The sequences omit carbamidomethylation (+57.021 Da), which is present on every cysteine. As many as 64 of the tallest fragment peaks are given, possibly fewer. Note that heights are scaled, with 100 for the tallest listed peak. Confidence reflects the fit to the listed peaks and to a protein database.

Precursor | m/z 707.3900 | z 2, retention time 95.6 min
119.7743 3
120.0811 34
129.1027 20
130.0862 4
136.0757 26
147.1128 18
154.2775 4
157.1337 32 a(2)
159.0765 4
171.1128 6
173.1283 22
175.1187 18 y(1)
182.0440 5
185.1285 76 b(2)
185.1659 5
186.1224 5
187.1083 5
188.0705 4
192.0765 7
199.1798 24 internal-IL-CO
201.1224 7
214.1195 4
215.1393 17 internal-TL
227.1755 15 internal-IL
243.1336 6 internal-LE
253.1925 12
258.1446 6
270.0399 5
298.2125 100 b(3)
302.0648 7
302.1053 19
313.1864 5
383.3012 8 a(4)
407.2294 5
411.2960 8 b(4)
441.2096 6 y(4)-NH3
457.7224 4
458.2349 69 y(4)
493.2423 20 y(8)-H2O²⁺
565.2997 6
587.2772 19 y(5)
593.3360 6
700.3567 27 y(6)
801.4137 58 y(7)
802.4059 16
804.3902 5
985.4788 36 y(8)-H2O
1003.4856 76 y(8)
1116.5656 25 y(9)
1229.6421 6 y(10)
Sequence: AILLW[+15.9949]TLEPGER (0.90)
PTMs: oxidation on W5
Formula: C65H104N16O19
Calculated mass: 1412.7664 Da
Error: -0.6 ppm
Explained intensity: 70%
Species: Arabidopsis thaliana
Stretches of unproven order: A1-I2, P9-E11

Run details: The sample was prepared from Arabidopsis thaliana. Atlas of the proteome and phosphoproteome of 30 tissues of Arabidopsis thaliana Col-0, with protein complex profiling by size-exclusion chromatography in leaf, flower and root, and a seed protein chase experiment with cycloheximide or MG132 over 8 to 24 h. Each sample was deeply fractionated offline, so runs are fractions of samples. The proteins had been digested by trypsin. Fragmentation was carried out by HCD, with Q Exactive HF as the instrument.